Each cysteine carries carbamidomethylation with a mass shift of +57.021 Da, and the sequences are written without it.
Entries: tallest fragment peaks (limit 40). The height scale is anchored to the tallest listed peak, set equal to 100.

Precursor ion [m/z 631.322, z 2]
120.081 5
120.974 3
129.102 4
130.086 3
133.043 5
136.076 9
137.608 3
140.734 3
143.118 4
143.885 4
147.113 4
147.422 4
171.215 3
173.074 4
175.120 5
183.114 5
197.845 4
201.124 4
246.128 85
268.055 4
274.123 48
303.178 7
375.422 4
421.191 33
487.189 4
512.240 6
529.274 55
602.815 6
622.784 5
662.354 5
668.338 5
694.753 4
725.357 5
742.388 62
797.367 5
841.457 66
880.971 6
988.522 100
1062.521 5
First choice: CLFVNVPEQR [confident]
Backbone bonds with an ion: 6 of 9
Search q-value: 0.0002
Observed mass: 1260.629 Da
Residues the ladder does not order: C1-L2, N5-V6, P7-E8
Identified fragments:
120.081  immonium F
133.043  a1
175.120  y1
246.128  a2
274.123  b2
303.178  y2
421.191  b3
529.274  y4
725.357  y6-NH3
742.388  y6
841.457  y7
988.522  y8

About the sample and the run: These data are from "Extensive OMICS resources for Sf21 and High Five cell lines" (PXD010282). Organisms in this study: Spodoptera frugiperda and Trichoplusia ni. Sample conditions: strain: High Five; material: cells; extract: tryptic peptides, high pH reversed-phase prefractionated; method: MaxQuant Andromeda peak list, HCD FTMS. enzyme=trypsin. Processing: isotope clusters collapsed and converted to charge 1; other peaks left as measured.